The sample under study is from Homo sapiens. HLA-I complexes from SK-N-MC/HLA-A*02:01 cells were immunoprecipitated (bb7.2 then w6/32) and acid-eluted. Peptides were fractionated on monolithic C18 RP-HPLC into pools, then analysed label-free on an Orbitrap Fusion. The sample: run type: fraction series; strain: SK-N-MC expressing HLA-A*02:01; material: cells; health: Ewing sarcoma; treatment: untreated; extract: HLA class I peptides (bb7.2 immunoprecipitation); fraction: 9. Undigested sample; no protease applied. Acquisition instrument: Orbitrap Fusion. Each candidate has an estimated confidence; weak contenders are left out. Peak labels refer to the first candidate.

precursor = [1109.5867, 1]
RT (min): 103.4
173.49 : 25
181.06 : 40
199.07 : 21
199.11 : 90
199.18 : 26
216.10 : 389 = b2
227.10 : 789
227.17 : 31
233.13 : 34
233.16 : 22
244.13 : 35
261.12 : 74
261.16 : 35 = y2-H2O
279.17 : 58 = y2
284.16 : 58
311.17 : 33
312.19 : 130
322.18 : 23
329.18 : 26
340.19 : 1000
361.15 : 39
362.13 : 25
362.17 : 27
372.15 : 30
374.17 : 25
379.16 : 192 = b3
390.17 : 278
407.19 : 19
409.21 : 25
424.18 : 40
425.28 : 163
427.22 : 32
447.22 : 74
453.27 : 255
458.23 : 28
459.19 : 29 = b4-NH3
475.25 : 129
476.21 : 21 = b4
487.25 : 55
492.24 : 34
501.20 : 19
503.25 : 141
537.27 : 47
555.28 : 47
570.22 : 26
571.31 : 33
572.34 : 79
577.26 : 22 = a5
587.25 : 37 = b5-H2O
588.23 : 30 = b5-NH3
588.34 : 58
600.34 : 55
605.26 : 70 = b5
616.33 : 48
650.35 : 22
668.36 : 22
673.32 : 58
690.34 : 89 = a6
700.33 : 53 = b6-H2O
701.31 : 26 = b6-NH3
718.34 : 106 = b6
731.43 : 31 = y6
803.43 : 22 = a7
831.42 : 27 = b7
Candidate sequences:
1) SQYPEIIFL (very strong)
Bonds covered: 6 of 8
Protein: Zinc phosphodiesterase ELAC protein 2 (ELAC2, Q9BQ52)
Species: Homo sapiens
Observed mass: 1108.579 Da
Stretches of unproven order: S1-Q2, F8-L9